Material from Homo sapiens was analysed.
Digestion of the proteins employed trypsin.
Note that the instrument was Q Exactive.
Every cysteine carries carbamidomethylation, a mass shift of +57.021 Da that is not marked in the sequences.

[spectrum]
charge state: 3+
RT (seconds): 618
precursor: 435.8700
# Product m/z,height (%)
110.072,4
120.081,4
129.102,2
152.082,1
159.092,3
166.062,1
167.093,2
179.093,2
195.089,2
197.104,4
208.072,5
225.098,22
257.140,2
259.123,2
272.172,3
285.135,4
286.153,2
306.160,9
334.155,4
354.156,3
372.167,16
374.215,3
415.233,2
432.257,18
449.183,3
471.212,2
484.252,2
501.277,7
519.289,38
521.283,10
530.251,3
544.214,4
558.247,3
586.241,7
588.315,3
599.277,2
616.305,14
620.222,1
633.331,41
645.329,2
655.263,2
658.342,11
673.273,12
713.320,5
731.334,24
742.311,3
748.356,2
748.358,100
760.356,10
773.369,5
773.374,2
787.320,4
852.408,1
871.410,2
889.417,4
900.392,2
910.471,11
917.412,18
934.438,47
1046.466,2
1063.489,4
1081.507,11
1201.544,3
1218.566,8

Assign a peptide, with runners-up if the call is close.
SHFWDNSKER
Conf.: 99%

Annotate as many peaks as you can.
748.358 -> y6, 934.438 -> y7, 633.331 -> y5, 519.289 -> y4, 731.334 -> y6-17, 225.098 -> b2, 432.257 -> y3, 917.412 -> y7-17, 372.167 -> b3, 616.305 -> y5-17, 673.273 -> b5, 1081.507 -> y8, 306.160 -> internal FW-28, 1218.566 -> y9, 586.241 -> internal HFWD, 501.277 -> y4-18, 787.320 -> b6, 197.104 -> a2, 334.155 -> internal FW, 120.081 -> immonium F, 285.135 -> internal HF, 110.072 -> immonium H, 1063.489 -> y8-18, 449.183 -> internal FWD, 558.247 -> b4, 354.156 -> b3-18, 1201.544 -> y9-17, 530.251 -> a4, 159.092 -> immonium W, 257.140 -> internal HF-28, 655.263 -> b5-18, 286.153 -> y2-18, 471.212 -> internal HFW, 415.233 -> y3-17

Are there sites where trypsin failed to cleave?
1 missed: after K8.

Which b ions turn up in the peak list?
b2, b3, b4, b5 and b6.

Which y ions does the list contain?
y3, y4, y5, y6, y7, y8 and y9.

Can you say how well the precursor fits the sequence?
The m/z calculates to 435.8705, so the error is -1.2 ppm.